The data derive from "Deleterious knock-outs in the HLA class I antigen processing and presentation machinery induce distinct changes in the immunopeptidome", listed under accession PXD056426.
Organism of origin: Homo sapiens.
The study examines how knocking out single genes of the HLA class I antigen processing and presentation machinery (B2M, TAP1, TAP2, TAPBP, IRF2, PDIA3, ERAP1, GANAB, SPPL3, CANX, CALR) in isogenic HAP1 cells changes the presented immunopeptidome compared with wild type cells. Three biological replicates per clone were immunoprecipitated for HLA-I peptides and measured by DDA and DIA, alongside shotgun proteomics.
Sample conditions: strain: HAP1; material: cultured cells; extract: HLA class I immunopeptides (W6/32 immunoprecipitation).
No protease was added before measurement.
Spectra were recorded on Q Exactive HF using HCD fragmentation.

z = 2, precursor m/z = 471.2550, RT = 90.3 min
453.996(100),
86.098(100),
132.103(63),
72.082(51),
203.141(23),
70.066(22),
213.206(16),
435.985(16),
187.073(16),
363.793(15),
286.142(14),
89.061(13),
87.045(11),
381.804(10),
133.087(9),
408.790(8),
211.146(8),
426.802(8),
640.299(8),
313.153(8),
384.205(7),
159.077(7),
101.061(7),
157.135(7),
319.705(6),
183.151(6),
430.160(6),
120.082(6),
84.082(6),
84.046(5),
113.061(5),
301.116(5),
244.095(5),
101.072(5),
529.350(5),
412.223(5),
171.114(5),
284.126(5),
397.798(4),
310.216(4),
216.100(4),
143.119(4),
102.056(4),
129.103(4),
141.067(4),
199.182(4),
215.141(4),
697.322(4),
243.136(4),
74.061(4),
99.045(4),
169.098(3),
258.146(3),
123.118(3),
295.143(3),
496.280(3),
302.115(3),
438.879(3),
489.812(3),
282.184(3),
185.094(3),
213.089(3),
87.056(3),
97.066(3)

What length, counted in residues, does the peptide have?
Residue count: 9.

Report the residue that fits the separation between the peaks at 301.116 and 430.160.
Spacing 129.044 -> glutamate (E), residue mass 129.043.

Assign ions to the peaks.
132.103 (y1 +L), 203.141 (y2 +A), 244.095 (b2 +NE), 301.116 (b3 +G), 430.160 (b4 +E), 640.299 (b6 +PL), 87.056 (a1), 216.100 (a2), 143.119 (internal VA-CO), 159.077 (internal EG-CO), 171.114 (internal VA), 183.151 (internal PL-CO), 187.073 (internal EG), 211.146 (internal PL), 284.126 (internal GEP), 310.216 (internal PLV), 70.066 (Imm-P), 72.082 (Imm-V), 84.046 (Imm-E-H2O), 86.098 (Imm-L/I), 102.056 (Imm-E)

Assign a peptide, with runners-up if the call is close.
NEGEPLVAL
Estimated probability: 0.99
Close rivals: none found

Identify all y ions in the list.
y1 and y2.

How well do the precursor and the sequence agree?
Theoretical m/z 471.2506; mass error +9.4 ppm.

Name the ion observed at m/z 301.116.
The peak at m/z 301.116 is b3: the first 3 residues (NEG), charge 1+.